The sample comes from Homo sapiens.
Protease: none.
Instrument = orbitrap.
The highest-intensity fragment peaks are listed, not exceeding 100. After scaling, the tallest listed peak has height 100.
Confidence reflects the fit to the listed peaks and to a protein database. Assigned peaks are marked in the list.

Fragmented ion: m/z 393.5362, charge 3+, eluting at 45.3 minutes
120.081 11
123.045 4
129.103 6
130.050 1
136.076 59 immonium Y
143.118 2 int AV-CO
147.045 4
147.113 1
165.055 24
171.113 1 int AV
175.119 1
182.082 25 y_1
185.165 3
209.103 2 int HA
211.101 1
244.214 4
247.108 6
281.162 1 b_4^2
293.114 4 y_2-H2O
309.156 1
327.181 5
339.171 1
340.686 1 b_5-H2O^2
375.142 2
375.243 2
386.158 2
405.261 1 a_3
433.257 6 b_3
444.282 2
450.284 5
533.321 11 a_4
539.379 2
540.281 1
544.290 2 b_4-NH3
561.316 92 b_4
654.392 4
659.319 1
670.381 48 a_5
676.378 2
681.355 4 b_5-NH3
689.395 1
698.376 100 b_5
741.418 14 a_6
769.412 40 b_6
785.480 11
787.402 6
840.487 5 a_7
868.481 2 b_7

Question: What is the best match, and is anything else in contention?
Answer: RLYQHAVEY
How sure: firm

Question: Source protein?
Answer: Vacuolar protein sorting-associated protein 4A (VPS4A, Q9UN37), residues 30 to 38.

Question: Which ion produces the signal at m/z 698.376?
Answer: You are looking at b_5 at m/z 698.376, which corresponds to the first 5 residues (RLYQH), charge 1+.